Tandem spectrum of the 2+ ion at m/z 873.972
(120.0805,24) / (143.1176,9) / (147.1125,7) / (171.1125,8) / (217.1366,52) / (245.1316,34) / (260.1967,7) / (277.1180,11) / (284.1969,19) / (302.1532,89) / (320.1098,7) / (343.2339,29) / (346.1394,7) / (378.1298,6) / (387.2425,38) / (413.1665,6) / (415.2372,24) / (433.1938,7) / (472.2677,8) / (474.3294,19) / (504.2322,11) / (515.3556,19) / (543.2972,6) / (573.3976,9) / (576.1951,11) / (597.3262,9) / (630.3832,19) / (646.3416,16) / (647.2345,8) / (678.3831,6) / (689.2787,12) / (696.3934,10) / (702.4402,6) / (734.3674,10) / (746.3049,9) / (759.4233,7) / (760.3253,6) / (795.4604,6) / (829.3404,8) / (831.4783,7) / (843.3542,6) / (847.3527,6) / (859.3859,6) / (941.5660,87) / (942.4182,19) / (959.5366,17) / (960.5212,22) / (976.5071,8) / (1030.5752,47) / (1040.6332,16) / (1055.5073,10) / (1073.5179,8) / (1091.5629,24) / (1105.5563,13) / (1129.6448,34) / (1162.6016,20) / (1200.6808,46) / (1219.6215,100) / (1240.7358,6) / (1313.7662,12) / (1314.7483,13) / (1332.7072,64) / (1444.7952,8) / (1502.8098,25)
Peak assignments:
y11	1219.6215
b3	302.1532
y12	1332.7072
a2	217.1366
a4	387.2425
b2	245.1316
y14	1502.8098
b4	415.2372
y9	1091.5629
y8	960.5212
y10	1162.6016
y4	474.3294
int(IGI)	284.1969
y5	573.3976
int(IG-CO)	143.1176
int(IG)	171.1125
y7	831.4783
y2	260.1967
y1	147.1125
y6	702.4402
Peptide call: MIGIIGAMEEEVTILK (confident)
Modified residues: none | Formula: C77H135N17O24S2 | Calculated mass: 1745.9307 Da | Explained intensity: 48% | Cleavages seen: 13 of 15 | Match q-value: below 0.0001 | Source protein: 5'-methylthioadenosine/S-adenosylhomocysteine nucleosidase (mtnN, Q99TQ0) | Position in protein: 1-16 | Organism: Staphylococcus aureus | Order not shown by the fragments: M1-I2, T13-I14

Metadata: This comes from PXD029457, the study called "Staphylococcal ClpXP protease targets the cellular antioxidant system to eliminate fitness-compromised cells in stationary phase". Sample from Staphylococcus aureus. Digestion: trypsin. For these measurements the instrument was Orbitrap Fusion Lumos.